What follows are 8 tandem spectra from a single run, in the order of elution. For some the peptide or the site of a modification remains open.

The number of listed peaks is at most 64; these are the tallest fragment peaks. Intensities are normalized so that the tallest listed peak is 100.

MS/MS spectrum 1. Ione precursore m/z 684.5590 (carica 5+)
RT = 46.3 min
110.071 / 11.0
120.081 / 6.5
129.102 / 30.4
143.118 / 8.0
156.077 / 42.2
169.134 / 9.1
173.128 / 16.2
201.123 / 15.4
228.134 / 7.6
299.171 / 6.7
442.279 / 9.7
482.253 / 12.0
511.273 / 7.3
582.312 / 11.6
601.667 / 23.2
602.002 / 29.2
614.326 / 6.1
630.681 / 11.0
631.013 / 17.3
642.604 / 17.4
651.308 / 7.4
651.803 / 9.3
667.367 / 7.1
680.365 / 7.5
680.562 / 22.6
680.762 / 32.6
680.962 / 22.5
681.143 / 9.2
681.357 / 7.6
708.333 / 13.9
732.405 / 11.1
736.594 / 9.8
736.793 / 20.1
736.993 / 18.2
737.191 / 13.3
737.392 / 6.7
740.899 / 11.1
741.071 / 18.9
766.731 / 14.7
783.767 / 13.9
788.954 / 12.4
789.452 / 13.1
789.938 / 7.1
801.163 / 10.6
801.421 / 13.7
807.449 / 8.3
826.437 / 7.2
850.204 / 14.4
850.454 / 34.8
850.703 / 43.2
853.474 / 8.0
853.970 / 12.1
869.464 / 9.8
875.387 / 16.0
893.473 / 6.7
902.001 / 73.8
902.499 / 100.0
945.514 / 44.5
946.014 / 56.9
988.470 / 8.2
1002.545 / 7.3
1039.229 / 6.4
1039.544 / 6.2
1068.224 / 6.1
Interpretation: LSGEALRSPGSMDNISPEIVARIAEEIAQAHR picked at isotope +1
ID confidence: 0.90
Mods: none
Calculated monoisotopic mass: 3416.7471 Da
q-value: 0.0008
Measured neutral mass: 3417.759 Da (M+1 peak)
Stretches of unproven order: L1-S2, G3-D13, V20-I27, Q29-R32
Peaks accounted for: y(16)^2+ isotope 902.50, y(16)^2+ 902.00, y(17)^2+ isotope 946.01, y(17)^2+ 945.51, parent-18^5+ 680.76, y(16)^3+ isotope 602.00, y(16)^3+ 601.67, parent-17^5+ 680.96, y(17)^3+ isotope 631.01, a(2) 173.13, b(2) 201.12, b(14)^2+ 708.33, y(14)^2+ isotope 789.45, y(14)^2+ 788.95, y(15)^2+ isotope 853.97, y(5) 582.31, y(13)^2+ 732.41, H immonium 110.07, y(17)^3+ 630.68, y(15)^2+ 853.47, b(13)^2+ 651.31, y(4) 511.27, b(9)-18 893.47

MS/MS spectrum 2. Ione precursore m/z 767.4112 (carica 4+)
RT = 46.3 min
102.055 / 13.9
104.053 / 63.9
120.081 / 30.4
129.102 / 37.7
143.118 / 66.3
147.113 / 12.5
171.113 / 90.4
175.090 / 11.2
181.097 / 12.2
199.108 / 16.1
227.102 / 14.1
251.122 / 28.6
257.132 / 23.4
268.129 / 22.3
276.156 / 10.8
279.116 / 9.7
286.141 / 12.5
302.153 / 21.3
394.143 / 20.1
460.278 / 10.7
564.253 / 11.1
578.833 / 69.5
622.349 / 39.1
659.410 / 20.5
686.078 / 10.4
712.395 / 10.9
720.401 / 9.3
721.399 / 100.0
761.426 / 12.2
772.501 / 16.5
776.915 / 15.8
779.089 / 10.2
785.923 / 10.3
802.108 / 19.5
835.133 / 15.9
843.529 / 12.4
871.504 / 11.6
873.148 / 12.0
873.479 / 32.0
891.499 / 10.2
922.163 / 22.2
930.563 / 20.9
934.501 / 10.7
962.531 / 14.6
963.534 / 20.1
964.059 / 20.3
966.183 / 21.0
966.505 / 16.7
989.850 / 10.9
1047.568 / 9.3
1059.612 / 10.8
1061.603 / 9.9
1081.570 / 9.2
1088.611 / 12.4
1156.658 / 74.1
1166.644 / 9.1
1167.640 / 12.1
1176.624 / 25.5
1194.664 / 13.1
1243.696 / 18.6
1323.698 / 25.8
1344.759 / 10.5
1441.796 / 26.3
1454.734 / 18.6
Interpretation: VAMFDVAGVHIELLEPTSPESAIAKAIEK picked at isotope +1
ID confidence: 0.99
Mods: none
Calculated monoisotopic mass: 3064.6155 Da
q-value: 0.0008
Measured neutral mass: 3065.616 Da (M+1 peak)
Stretches of unproven order: V1-A2, V6-A7, G8-V9, H10-I11, E12-L14, A24-K25, A26-I27
Peaks accounted for: y(14)^2+ 721.40, b(2) 171.11, y(11) 1156.66, y(11)^2+ 578.83, a(2) 143.12, M immonium 104.05, y(12)^2+ 622.35, y(1)-18 129.10, y(25)^3+ isotope 873.48, F immonium 120.08, int. MF-28 251.12, y(14) 1441.80, y(26)^3+ 922.16, b(3) 302.15, y(9) 930.56, y(6) 659.41, int. MFD 394.14, y(18)^2+ 963.53, y(12) 1243.70, y(7) 772.50, int. PT 199.11, y(15)-18^2+ 776.92, int. EP 227.10, E immonium 102.06, int. DVA 286.14, y(1) 147.11, y(20)^2+ 1088.61, y(8) 843.53, int. PT-18 181.10, y(25)^3+ 873.15, b(5) 564.25, y(14)-18^2+ 712.40, y(10) 1059.61, y(2) 276.16, y(4) 460.28, y(13) 1344.76, y(15)^2+ 785.92, int. MF 279.12, y(22)^2+ 1166.64

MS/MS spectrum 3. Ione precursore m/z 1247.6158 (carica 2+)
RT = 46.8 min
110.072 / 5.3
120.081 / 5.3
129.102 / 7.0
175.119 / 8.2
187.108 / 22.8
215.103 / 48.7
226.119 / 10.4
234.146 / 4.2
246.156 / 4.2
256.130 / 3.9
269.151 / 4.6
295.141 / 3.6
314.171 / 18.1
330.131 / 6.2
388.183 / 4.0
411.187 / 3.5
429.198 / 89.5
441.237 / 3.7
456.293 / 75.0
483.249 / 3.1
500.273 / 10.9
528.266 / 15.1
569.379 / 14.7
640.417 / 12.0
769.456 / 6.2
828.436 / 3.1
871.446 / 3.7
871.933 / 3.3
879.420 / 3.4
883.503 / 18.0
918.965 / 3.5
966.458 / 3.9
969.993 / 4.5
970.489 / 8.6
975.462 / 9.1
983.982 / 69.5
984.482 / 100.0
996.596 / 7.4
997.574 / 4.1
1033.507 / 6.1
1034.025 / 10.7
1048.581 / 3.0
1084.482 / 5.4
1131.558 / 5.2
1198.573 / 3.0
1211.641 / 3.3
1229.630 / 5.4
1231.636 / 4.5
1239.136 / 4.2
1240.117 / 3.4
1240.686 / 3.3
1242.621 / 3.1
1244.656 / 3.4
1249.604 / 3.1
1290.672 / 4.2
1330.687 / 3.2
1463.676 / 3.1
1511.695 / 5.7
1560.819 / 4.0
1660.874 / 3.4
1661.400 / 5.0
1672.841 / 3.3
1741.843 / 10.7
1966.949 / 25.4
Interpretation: DVVDVPQCPIAM[+15.9949]E[-18.0106]CINEALPLAR
ID confidence: 0.80
Measured neutral mass: 2493.217 Da
Peaks accounted for: y(18)^2+ isotope 984.48, b(4) 429.20, y(4) 456.29, y(18)^2+ 983.98, b(2) 215.10, y(18) 1966.95, a(2) 187.11, b(3) 314.17, y(8) 883.50, b(5) 528.27, y(5) 569.38, y(6) 640.42, a(5) 500.27, y(16) 1741.84, int. PQ 226.12, y(18)-17^2+ 975.46, y(1) 175.12, y(7) 769.46, y(19)^2+ 1033.51, y(21)-18^2+ 1131.56, y(2) 246.16, b(4)-18 411.19

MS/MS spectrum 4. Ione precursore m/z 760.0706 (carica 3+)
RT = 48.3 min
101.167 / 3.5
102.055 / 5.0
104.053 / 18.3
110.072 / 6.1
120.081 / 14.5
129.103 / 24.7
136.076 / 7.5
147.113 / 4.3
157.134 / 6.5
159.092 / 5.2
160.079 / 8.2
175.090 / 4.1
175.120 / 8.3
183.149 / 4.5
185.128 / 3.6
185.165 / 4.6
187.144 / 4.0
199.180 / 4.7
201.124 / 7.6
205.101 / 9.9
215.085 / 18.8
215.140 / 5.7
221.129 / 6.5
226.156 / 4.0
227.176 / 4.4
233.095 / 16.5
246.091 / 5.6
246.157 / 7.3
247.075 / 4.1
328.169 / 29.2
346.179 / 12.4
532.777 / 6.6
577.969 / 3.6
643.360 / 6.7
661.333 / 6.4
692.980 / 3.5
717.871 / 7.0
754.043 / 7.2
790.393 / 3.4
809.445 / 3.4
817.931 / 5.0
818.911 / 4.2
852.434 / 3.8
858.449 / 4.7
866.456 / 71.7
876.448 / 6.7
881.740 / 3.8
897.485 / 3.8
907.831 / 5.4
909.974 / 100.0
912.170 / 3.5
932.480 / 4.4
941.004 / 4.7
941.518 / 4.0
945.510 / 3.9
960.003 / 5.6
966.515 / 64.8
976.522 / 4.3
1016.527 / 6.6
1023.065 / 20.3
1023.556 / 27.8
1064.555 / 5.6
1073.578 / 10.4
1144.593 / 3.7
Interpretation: MTIISPSLLAADFSRIGEEAR picked at isotope +1
ID confidence: 0.99
Mods: none
Calculated monoisotopic mass: 2276.1835 Da
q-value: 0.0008
Measured neutral mass: 2277.190 Da (M+1 peak)
Stretches of unproven order: S7-L8, A10-D12, F13-E19
Peaks accounted for: y(17)^2+ 909.97, y(16)^2+ 866.46, y(18)^2+ 966.52, b(3)-18 328.17, y(19)^2+ 1023.07, b(2)-18 215.09, M immonium 104.05, b(2) 233.10, F immonium 120.08, b(3) 346.18, y(20)^2+ 1073.58, a(2) 205.10, y(1) 175.12, int. IS 201.12, y(2) 246.16, y(13)^2+ 717.87, b(6) 643.36, b(19)^2+ 1016.53, y(9)^2+ 532.78, int. LA-28 157.13, y(12)^2+ 661.33, int. TI 215.14, y(9) 1064.56, y(15)^2+ 817.93, E immonium 102.06, int. II-28 199.18, int. II 227.18, int. TI-28 187.14, int. LA 185.13

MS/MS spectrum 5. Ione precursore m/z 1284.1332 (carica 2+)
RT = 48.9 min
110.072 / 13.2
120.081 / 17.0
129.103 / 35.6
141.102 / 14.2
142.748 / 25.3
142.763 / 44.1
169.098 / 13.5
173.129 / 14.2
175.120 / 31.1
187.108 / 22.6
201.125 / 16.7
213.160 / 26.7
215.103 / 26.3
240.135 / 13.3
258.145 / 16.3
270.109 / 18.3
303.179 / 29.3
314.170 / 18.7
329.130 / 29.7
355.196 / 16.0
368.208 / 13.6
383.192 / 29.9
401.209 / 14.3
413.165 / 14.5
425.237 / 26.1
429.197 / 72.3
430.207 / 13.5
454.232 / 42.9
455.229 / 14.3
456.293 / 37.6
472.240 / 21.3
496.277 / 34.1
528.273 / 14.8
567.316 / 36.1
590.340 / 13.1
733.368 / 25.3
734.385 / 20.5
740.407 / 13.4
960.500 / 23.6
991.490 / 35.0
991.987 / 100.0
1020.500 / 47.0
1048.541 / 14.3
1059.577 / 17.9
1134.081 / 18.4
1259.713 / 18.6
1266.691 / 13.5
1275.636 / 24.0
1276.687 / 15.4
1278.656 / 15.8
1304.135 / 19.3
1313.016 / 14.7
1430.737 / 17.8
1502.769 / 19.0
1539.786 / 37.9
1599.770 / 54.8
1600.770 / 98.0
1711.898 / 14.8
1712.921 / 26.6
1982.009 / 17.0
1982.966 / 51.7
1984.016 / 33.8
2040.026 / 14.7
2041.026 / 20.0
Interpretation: ELAASLPGDIPN[+0.9840]EEAVNIANELMR
ID confidence: 0.80
Measured neutral mass: 2566.252 Da
Peaks accounted for: y(18)^2+ 991.99, y(14) 1600.77, int. EEAV 429.20, y(18) 1982.97, b(5)-18 454.23, b(6)-18 567.32, y(1) 175.12, int. LPGD 383.19, y(6) 733.37, parent-17^2+ 1275.64, y(8) 960.50, b(5) 472.24, b(3) 314.17, int. PGD 270.11, y(9) 1059.58, y(19)^2+ 1048.54

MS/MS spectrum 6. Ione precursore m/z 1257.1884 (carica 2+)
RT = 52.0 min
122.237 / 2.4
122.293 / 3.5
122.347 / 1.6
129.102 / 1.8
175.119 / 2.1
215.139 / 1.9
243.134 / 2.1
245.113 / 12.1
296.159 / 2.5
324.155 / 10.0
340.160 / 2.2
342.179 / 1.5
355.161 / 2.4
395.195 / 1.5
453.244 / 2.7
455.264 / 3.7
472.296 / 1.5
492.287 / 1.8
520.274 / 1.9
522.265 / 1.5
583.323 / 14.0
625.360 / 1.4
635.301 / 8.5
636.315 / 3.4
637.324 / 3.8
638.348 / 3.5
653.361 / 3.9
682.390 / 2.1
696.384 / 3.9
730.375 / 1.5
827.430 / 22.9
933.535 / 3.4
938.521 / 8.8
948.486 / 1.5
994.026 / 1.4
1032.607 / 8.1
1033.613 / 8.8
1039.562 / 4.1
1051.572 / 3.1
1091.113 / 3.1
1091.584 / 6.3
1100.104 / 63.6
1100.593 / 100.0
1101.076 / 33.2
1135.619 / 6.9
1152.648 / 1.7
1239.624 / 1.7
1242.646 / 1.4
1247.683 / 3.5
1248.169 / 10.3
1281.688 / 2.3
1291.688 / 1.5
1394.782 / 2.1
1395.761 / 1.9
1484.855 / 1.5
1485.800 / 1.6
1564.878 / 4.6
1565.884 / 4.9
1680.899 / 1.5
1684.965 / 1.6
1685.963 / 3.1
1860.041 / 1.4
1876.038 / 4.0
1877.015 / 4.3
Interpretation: ELAPPEPVDGLLEITNKGFGFLR picked at isotope +1
ID confidence: 0.90
Mods: none
Calculated monoisotopic mass: 2511.3373 Da
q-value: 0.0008
Measured neutral mass: 2512.362 Da (M+1 peak)
Stretches of unproven order: E1-L2, P5-E6, P7-D9, G10-L11, N16-K17, G18-F19, G20-L22
Peaks accounted for: y(20)^2+ 1100.10, parent-17^2+ 1248.17, int. PPE 324.16, y(8) 938.52, int. PPEPVD 635.30, y(21)^2+ 1135.62, y(20)-17^2+ 1091.58, y(14) isotope 1565.88, y(14) 1564.88, y(9) 1039.56, y(17) 1876.04, y(6) 696.38, b(6) 637.32, parent-18^2+ 1247.68, y(19)^2+ 1051.57, b(3)-18 296.16, y(11) 1281.69, y(12) 1394.78, b(2) 243.13, y(1) 175.12, a(2) 215.14, int. PPEPV 520.27, y(4) 492.29, y(10) 1152.65, int. APPE 395.20, y(18)-18^2+ 994.03

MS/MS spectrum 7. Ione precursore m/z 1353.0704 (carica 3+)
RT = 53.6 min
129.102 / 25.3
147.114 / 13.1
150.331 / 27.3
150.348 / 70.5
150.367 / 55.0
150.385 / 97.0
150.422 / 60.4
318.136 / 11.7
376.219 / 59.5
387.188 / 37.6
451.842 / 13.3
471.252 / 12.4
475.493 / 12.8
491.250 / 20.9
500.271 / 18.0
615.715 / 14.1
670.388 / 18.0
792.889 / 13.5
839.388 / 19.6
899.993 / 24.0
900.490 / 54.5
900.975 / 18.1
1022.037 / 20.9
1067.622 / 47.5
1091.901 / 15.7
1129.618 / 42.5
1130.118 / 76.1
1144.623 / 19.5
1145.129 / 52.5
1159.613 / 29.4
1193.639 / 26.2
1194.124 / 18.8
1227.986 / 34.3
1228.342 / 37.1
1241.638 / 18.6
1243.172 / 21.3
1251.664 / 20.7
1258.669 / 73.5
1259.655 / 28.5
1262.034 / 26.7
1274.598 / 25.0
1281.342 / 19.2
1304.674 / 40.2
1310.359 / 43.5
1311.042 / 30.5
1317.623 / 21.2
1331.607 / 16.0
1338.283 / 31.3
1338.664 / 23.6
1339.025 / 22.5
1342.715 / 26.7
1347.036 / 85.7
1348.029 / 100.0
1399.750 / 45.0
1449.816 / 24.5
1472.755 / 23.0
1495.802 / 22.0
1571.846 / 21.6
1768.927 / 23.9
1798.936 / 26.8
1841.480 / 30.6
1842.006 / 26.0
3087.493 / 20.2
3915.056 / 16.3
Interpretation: SADIIVAAIGRPAFVTADFVKDGAVVVDVGINRVEDASAK picked at isotope +1
ID confidence: 0.90
Mods: none
Calculated monoisotopic mass: 4055.1691 Da
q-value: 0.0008
Measured neutral mass: 4056.189 Da (M+1 peak)
Stretches of unproven order: S1-I4, V6-A7, A8-R11, P12-D18, F19-D22, G23-A24, V27-D28, G30-E35, A37-A39
Peaks accounted for: parent-17^3+ 1347.04, b(22)^2+ isotope 1130.12, y(12) 1258.67, y(4) 376.22, y(18)^2+ isotope 900.49, y(22)^2+ isotope 1145.13, b(11) 1067.62, b(28)^2+ 1399.75, b(22)^2+ 1129.62, b(4) 387.19, y(11) 1159.61, y(18) 1798.94, b(24)^2+ 1193.64, y(1)-18 129.10, y(18)^2+ 899.99, b(18) 1768.93, y(14) 1472.76, y(15) 1571.85, b(25)^2+ 1243.17, y(5) 491.25, y(22)^2+ 1144.62, y(12)-17 1241.64, b(7) 670.39, b(5) 500.27, y(1) 147.11

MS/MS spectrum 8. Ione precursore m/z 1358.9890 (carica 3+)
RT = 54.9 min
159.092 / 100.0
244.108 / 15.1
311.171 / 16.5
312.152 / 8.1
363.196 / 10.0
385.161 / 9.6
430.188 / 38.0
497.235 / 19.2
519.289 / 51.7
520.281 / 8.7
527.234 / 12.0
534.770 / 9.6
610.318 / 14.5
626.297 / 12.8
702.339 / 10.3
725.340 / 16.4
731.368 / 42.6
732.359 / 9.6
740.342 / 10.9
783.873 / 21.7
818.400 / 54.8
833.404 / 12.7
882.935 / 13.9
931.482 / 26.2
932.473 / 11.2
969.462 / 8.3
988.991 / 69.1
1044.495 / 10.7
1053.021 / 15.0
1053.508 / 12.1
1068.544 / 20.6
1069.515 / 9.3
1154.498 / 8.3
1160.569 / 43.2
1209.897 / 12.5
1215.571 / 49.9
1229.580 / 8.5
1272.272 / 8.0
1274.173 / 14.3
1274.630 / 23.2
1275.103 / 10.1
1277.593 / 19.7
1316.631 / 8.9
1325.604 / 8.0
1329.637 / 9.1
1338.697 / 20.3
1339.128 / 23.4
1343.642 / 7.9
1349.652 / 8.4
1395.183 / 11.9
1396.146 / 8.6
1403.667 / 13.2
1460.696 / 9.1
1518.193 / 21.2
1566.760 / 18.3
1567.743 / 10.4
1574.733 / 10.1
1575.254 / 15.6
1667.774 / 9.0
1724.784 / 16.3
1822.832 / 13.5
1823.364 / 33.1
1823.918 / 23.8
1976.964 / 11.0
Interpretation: WGWPVNGEIDMLENISQQPDVVYSTFHLSPDGVSTR picked at isotope +1
ID confidence: 0.90
Alternatives: WGWPVN[+0.9840]GEIDMLENISQQPDVVYSTFHLSPDGVSTR (0.10)
Mods: none
Calculated monoisotopic mass: 4072.9265 Da
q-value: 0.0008
Measured neutral mass: 4073.945 Da (M+1 peak)
Stretches of unproven order: W1-G2, G7-E8, L12-I15, S16-Q17, P19-D20, T25-F26, P30-D31, G32-V33, S34-R36
Peaks accounted for (top candidate): W immonium 159.09, y(18)^2+ 988.99, y(8) 818.40, y(5) 519.29, y(21)^2+ 1160.57, y(7) 731.37, b(3) 430.19, y(9) 931.48, y(14)^2+ 783.87, y(27)^2+ 1518.19, y(10) 1068.54, int. PVNGE 497.24, y(14) 1566.76, int. PVN 311.17, y(31)^2+ 1724.78, b(2) 244.11, y(19)^2+ 1053.02, int. PVNGEI 610.32, y(16)^2+ 882.94, y(13) 1403.67, b(5) 626.30, y(15)^2+ 833.40, b(4) 527.23, y(25)^2+ 1395.18, y(18) 1976.96, b(6) 740.34, y(19)-17^2+ 1044.50, y(13)^2+ 702.34, y(28)^2+ 1574.73, y(3) 363.20, y(10)^2+ 534.77, y(24)-18^2+ 1329.64, y(26)^2+ 1460.70, y(30)^2+ 1667.77, y(12) 1316.63, b(10) 1154.50, int. PDV 312.15

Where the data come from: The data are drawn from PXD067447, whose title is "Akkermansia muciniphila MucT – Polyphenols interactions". Sample organism: Akkermansia muciniphila ATCC BAA-835. Protease for the digest: trypsin. Spectra were recorded on Orbitrap Exploris 480 using HCD fragmentation.